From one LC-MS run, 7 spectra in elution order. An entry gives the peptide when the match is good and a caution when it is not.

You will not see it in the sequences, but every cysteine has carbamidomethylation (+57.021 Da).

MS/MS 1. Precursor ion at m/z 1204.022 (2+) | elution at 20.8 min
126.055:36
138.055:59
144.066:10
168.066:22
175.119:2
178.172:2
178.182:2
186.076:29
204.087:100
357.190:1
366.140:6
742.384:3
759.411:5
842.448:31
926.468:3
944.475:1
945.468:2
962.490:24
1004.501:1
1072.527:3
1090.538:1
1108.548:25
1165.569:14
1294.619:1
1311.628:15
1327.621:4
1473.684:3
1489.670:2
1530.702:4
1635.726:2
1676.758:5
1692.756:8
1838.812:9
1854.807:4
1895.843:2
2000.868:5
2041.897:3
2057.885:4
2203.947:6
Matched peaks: no assignments
Assignment: unknown

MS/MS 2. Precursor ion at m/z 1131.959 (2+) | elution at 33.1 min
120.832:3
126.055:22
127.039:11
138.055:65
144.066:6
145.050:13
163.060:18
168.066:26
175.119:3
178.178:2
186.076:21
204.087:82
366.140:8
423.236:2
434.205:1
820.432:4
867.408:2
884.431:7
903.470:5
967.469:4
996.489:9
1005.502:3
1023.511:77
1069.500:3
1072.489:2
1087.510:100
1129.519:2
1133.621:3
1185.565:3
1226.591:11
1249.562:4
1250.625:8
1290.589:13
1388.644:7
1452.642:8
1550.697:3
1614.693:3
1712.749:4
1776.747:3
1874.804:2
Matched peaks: 138.055 ox HexNAc fragment; 144.066 ox HexNAc fragment; 168.066 ox HexNAc-2H2O; 175.119 y1; 186.076 ox HexNAc-H2O; 204.087 ox HexNAc; 366.140 ox HexHexNAc; 423.236 y3; 884.431 Y0; 1087.510 Y1; 1290.589 Y2; 1452.642 Y3; 1614.693 Y4; 1776.747 Y5
Assignment: M(+15.99)SN(+1378.48)ITFR [fairly confident, 90%]
Formula: C89H147N13O52S; Calculated mass: 2261.8979 Da; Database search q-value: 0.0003

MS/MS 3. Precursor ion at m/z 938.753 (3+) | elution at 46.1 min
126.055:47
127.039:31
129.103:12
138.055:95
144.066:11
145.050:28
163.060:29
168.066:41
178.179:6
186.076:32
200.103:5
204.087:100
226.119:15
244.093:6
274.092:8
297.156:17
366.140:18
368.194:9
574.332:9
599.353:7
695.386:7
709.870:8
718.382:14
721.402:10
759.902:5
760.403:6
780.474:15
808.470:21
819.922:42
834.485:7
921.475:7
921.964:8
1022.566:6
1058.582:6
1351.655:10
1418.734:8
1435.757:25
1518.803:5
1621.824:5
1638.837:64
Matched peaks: 129.103 y1-18; 138.055 ox HexNAc fragment; 144.066 ox HexNAc fragment; 168.066 ox HexNAc-2H2O; 186.076 ox HexNAc-H2O; 204.087 ox HexNAc; 366.140 ox HexHexNAc; 574.332 y5; 718.382 Y0^2; 721.402 y6; 819.922 Y1^2; 834.485 y7; 921.475 Y2^2; 1022.566 y9; 1435.757 Y0; 1638.837 Y1
Assignment: GELN(+1378.48)STLFSSRPK [fairly confident, 90%]
Formula: C114H188N20O61; Calculated mass: 2813.2224 Da; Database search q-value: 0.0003

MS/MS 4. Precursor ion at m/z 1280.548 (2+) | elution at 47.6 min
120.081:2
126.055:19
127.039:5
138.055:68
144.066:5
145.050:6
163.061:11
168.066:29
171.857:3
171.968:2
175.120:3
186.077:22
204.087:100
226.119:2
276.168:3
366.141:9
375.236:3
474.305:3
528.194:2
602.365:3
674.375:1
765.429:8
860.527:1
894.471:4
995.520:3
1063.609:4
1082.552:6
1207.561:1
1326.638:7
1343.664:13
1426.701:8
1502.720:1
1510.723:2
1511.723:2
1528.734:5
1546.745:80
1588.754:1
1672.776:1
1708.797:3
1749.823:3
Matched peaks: 120.081 imm F; 138.055 ox HexNAc fragment; 144.066 ox HexNAc fragment; 168.066 ox HexNAc-2H2O; 175.120 y1; 186.077 ox HexNAc-H2O; 204.087 ox HexNAc; 276.168 y2; 366.141 ox HexHexNAc; 375.236 y3; 474.305 y4; 528.194 ox Hex2HexNAc; 602.365 y5; 765.429 y6; 894.471 y7; 995.520 y8; 1082.552 y9; 1343.664 Y0; 1546.745 Y1; 1749.823 Y2
Assignment: FN(+1216.42)STEYQVVTR [fairly confident, 90%]
Formula: C105H166N18O55; Calculated mass: 2559.0746 Da; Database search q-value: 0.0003

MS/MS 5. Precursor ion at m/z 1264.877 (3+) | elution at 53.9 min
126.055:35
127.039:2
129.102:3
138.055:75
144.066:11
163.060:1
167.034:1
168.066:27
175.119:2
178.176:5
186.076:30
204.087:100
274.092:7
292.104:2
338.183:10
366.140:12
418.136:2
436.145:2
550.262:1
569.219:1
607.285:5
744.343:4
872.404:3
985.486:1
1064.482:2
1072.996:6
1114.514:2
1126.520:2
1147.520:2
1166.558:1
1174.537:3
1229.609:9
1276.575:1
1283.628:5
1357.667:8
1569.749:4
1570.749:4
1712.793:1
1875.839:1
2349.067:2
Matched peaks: 138.055 ox HexNAc fragment; 144.066 ox HexNAc fragment; 168.066 ox HexNAc-2H2O; 175.119 y1; 186.076 ox HexNAc-H2O; 204.087 ox HexNAc; 338.183 y2; 366.140 ox HexHexNAc; 550.262 y4; 607.285 y5; 744.343 y6; 872.404 y7; 985.486 y8; 1072.996 Y0^2; 1174.537 Y1^2; 1229.609 y10; 1283.628 y11-17; 1357.667 y12; 1569.749 y14; 1570.749 y14 iso1
Assignment: NLTSCPDGAPFIQHGPDYR with an N-glycan of about 1648 Da, composition not settled [fairly confident, 90%]

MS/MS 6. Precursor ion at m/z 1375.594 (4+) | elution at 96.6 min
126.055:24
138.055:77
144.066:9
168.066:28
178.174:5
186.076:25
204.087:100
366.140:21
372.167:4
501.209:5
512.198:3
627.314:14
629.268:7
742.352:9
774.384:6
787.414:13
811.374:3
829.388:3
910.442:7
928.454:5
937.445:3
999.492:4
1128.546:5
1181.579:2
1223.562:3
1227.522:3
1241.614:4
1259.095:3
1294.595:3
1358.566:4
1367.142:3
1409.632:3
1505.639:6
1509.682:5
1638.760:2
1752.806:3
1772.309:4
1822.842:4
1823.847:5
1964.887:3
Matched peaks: no assignments
Assignment: not identified

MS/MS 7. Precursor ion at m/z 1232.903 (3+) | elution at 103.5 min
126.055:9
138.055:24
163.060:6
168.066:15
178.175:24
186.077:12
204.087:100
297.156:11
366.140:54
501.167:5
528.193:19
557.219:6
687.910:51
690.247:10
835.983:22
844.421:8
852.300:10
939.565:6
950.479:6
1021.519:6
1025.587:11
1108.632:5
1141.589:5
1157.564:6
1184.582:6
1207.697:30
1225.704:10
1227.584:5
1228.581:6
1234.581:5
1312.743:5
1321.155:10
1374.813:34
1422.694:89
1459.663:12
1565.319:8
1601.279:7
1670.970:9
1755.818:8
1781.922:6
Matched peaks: 138.055 ox HexNAc fragment; 168.066 ox HexNAc-2H2O; 186.077 ox HexNAc-H2O; 204.087 ox HexNAc; 366.140 ox HexHexNAc; 528.193 ox Hex2HexNAc; 844.421 b8; 950.479 y7; 1021.519 y8; 1141.589 b11; 1184.582 y9; 1321.155 Y0^2; 1422.694 Y1^2
Assignment: TQVFGPVDPTVN(+1054.37)TTYAFFNTFFK at M+1 [fairly confident, 90%]
Formula: C167H243N29O65; Calculated mass: 3694.6601 Da; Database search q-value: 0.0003

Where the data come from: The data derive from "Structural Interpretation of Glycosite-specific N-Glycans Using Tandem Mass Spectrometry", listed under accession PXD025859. Recorded for this sample: organism: Mus musculus; material: brain; treatment: untreated; extract: MAX glycopeptide enrichment. Cleavage enzyme: trypsin. Spectra were acquired by HCD fragmentation; the instrument was Orbitrap Fusion Lumos.